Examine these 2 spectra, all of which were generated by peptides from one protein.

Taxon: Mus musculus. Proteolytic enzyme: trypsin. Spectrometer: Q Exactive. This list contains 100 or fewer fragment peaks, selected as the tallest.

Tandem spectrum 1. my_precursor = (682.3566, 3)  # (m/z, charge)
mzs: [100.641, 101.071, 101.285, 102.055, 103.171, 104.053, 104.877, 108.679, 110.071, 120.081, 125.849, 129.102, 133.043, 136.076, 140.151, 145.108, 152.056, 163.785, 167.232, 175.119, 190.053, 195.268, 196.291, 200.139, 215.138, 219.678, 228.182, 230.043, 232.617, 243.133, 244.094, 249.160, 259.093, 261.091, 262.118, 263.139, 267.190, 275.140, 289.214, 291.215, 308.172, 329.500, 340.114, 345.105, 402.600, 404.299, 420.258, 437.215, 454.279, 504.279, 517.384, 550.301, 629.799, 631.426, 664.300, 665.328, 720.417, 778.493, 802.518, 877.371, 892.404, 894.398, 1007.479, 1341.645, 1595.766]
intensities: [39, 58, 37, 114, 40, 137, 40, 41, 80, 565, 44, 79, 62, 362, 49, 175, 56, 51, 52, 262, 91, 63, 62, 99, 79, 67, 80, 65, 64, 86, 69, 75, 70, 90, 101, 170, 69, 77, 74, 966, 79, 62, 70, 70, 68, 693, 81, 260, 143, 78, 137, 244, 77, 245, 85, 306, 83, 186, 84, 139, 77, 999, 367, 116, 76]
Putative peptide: (+144.10)-YEIDNDLMEFNILK(+144.10) [secure]
Ions assigned: 102.055 is imm(E); 104.053 is imm(M); 120.081 is imm(F); 136.076 is imm(Y); 145.108 is whole tag; 215.138 is int. EI-CO; 243.133 is int. EI; 261.091 is int. ME; 262.118 is int. FN; 291.215 is y1; 308.172 is b1; 345.105 is int. DND; 404.299 is y2; 437.215 is b2; 517.384 is y3; 550.301 is b3; 631.426 is y4; 665.328 is b4; 778.493 is y5; 877.371 is b6-NH3; 894.398 is b6; 1007.479 is b7

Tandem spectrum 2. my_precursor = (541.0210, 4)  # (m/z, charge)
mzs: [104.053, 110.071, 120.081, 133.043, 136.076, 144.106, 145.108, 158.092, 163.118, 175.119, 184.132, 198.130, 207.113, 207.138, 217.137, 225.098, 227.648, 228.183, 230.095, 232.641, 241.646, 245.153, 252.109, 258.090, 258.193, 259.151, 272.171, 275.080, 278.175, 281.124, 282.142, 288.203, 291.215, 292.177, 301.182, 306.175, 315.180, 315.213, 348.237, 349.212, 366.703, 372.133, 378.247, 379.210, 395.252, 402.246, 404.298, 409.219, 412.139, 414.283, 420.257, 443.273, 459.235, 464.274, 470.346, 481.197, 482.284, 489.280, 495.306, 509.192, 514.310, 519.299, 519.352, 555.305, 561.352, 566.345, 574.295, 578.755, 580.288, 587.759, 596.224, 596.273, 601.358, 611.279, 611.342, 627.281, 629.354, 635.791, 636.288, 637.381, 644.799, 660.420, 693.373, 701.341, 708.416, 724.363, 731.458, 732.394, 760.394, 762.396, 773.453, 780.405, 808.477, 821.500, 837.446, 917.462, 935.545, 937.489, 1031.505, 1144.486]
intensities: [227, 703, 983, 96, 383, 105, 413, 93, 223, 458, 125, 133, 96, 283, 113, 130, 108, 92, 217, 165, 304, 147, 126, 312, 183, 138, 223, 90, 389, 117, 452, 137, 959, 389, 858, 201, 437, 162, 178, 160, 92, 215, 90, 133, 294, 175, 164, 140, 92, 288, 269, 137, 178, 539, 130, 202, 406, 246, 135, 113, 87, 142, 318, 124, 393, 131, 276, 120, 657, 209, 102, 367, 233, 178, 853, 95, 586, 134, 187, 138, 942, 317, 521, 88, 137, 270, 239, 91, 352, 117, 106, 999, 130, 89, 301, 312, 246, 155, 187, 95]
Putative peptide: (+144.10)-LHSFMLPC(+57.02)NHSLC(+57.02)EK(+144.10) [secure]
Ions assigned: 104.053 is imm(M); 110.071 is imm(H); 120.081 is imm(F); 133.043 is imm(C(cam)); 145.108 is whole tag; 198.130 is b2++; 225.098 is int. HS; 230.095 is int. PC(+57.02)-CO; 232.641 is b3-H2O++; 241.646 is b3++; 252.109 is int. NH; 258.090 is int. PC(+57.02); 258.193 is b1; 275.080 is int. C(+57.02)N; 291.215 is y1; 306.175 is b4-H2O++; 315.180 is b4++; 372.133 is int. PC(+57.02)N; 395.252 is b2; 402.246 is y2-H2O; 412.139 is int. C(+57.02)NH; 420.257 is y2; 459.235 is y6++; 464.274 is b3-H2O; 482.284 is b3; 509.192 is int. PC(+57.02)NH; 580.288 is y3; 587.759 is y8-NH3++; 596.224 is int. PC(+57.02)NHS; 596.273 is y8++; 601.358 is a4; 611.342 is b4-H2O; 629.354 is b4; 635.791 is y9-H2O++; 636.288 is y9-NH3++; 644.799 is y9++; 693.373 is y4; 701.341 is y10++; 732.394 is a5; 760.394 is b5; 762.396 is y5-H2O; 780.405 is y5; 917.462 is y6; 1031.505 is y7

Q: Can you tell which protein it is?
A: Tripartite motif-containing protein 42 (Trim42, Q9D2H5).

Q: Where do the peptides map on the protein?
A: LHSFMLPCNHSLCEK (154-168), YEIDNDLMEFNILK (349-362).

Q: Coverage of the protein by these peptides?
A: Residue count: 29 covered of 723 total (4%).